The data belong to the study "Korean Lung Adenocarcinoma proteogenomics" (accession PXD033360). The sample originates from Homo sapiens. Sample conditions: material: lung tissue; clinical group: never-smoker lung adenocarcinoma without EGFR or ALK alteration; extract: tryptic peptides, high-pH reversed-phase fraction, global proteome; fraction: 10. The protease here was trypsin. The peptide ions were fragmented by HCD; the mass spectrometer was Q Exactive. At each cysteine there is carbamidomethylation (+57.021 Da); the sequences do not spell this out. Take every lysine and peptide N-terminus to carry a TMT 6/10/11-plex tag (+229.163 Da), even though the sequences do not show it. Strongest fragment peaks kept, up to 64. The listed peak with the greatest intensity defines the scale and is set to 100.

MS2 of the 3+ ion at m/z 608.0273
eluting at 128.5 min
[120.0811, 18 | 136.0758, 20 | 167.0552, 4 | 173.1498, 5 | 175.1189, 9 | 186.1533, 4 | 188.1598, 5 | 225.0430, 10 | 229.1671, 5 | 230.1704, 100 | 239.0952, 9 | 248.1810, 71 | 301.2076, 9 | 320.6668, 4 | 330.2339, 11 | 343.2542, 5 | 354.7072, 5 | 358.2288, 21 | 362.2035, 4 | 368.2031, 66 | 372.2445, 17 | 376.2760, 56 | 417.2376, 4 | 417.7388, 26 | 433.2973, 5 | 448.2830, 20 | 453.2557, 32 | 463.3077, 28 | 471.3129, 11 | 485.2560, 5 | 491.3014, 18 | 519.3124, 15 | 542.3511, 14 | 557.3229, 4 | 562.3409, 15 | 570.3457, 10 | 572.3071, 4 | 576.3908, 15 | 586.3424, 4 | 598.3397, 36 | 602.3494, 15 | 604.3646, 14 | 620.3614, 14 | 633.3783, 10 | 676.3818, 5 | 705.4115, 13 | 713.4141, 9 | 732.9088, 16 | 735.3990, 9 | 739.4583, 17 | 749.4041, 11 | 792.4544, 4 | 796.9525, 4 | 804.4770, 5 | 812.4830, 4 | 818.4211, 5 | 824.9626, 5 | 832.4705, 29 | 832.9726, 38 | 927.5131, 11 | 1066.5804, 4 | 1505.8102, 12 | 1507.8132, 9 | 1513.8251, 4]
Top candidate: QLANGVDRYISK, 0.99
Modified residues: only the fixed ones | Theoretical neutral mass: 1821.0514 Da | Error: +4.7 ppm | Intensity explained: 36% | Residues whose order the peaks leave open: N4-G5
Interpreted peaks: imm. Y at 136.0758, intact tag at 230.1704, a1 at 330.2339, b1 at 358.2288, y1 at 376.2760, y5^2 at 448.2830, y2 at 463.3077, b2 at 471.3129, b3 at 542.3511, y3 at 576.3908, precursor-NH3^3 at 602.3494, y10^2 at 676.3818, b5 at 713.4141, y4 at 739.4583, b6 at 812.4830, b7 at 927.5131, b8-NH3 at 1066.5804